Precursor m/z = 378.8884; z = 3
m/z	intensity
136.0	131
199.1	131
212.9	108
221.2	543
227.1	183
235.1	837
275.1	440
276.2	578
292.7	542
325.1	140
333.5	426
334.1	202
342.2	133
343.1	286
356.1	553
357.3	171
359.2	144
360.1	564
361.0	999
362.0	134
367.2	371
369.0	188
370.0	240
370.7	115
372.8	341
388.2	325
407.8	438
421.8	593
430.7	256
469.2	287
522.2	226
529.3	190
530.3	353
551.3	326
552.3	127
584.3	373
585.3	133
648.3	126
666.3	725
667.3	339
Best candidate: KNLIDYIQK
Confidence in the match: high
Mods: none
Chemical formula: C52H87N13O15
Intensity explained: 53%
Observed mass: 1133.643 Da
Order not shown by the fragments: K1-L3, Q8-K9
Fragment annotation: Y immonium (136.0); b4++ (235.1); y2 (275.1); y4++ (276.2); b5++ (292.7); y5++ (333.5); b3 (356.1); b3 iso1 (357.3); precursor-H2O+++ (372.8); y3 (388.2); b7++ (430.7); b4 (469.2); y4 (551.3); y4 iso1 (552.3); b5 (584.3); b5 iso1 (585.3); y5-H2O (648.3); y5 (666.3); y5 iso1 (667.3)

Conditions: Protease: trypsin. Ion dissociation was performed by CID. Low-resolution MS/MS; allow 0.5 m/z on fragment masses.